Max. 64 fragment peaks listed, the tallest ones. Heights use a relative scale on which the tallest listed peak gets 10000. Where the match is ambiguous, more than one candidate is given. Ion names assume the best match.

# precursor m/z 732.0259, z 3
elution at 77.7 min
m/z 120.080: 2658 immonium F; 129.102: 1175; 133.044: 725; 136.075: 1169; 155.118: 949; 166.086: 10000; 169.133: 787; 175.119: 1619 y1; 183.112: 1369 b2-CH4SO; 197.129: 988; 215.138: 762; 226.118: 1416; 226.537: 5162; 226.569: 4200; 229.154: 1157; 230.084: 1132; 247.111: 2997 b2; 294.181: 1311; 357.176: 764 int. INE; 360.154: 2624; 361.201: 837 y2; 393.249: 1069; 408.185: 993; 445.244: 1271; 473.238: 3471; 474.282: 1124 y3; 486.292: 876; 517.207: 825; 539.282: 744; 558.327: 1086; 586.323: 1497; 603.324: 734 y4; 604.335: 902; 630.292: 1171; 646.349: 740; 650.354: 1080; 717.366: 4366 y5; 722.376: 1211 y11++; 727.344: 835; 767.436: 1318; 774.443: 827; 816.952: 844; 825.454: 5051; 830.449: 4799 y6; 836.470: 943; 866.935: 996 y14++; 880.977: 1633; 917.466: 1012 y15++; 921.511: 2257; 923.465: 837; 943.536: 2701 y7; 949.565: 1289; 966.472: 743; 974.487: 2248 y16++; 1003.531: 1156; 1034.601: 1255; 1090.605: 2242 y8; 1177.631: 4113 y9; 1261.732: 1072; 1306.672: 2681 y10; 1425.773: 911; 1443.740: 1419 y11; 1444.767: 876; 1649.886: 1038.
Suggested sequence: VM[Oxidation]NTSTTHESFIINEIWR - very high
Calculated mass: 2193.0525 Da
Precursor mass error: +1.6 ppm
Share of listed intensity explained: 36%
Protein: FprA family A-type flavoprotein (CBS1_09745, A0ABX5QU41)
Location: 284-301
Taxon: Fervidobacterium changbaicum
Precursor neutral mass: 2193.056 Da
Stretches of unproven order: V1-M2, S5-T7

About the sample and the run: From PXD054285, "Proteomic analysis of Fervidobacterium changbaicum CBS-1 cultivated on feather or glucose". Biological source: Fervidobacterium changbaicum. Experimental condition: strain: CBS-1; genome: CP026721. Proteolysis was carried out with trypsin. MS/MS acquired on Orbitrap Exploris 480.